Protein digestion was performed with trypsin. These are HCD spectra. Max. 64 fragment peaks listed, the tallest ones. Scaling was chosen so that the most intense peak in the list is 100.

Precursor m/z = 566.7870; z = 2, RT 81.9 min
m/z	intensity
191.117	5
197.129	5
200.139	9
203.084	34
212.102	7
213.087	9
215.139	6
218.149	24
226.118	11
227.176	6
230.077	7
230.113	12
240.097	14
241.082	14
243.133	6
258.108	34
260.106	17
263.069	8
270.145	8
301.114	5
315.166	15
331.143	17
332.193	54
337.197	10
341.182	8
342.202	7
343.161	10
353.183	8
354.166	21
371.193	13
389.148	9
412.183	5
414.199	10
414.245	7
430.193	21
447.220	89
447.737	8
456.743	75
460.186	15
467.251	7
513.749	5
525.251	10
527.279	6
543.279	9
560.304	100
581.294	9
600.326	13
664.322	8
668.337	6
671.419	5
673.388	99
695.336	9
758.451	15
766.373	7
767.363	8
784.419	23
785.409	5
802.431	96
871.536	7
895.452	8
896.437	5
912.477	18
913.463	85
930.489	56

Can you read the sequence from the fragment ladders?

With a charge of 2+, the precursor at m/z 566.7870 amounts to 1131.559 Da as a neutral molecule.

y series, read from the C-terminus, starting from water plus a proton (19.018):
y2 218.149: +199.131 = possibly A + K
y3 332.193: +114.044 = N
y4 447.220: +115.027 = D
y5 560.304: +113.084 = L/I
y6 673.388: +113.084 = L/I
y7 802.431: +129.043 = E
y8 930.489: +128.058 = Q
Gap between the last y ion and the whole peptide (MH+): 202.08 = possibly A + M, or C + V, or D + S, or T + T

b series read N-terminus first; origin at a proton (1.007):
b2 203.084: +202.077 = possibly A + M, or C + V, or D + S, or T + T
b3 331.143: +128.059 = Q
b4 460.186: +129.043 = E

The steps fix [202.077 Da]QELLDN[199.131 Da], where a mass stands for residues that they leave open. Any L could be I.

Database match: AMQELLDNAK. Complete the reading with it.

The gap of 202.077 is AM, calculated 202.078.
The gap of 199.131 is AK, calculated 199.132.
The whole peptide comes to 1131.559 Da, against 1131.559 measured.

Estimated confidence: 0.99
What each peak is:
* 218.15 = y2
* 332.19 = y3
* 447.22 = y4
* 560.30 = y5
* 673.39 = y6
* 337.20 = y6²⁺
* 802.43 = y7
* 930.49 = y8
* 203.08 = b2
* 331.14 = b3
* 460.19 = b4
* 200.14 = y2-H2O
* 315.17 = y3-NH3
* 430.19 = y4-NH3
* 543.28 = y5-NH3
* 784.42 = y7-H2O
* 785.41 = y7-NH3
* 912.48 = y8-H2O
* 913.46 = y8-NH3
* 456.74 = y8-H2O²⁺
* 668.34 = b6-H2O
* 215.14 = int(EL-CO)
* 227.18 = int(LL)
* 230.08 = int(DN)
* 230.11 = int(QE-CO)
* 240.10 = int(QE-H2O)
* 243.13 = int(EL)
* 258.11 = int(QE)
* 260.11 = int(MQ)
* 301.11 = int(DNA)
* 342.20 = int(LLD)
* 343.16 = int(LDN)
* 353.18 = int(QEL-H2O)
* 371.19 = int(QEL)
* 389.15 = int(MQE)
* 414.20 = int(LDNA)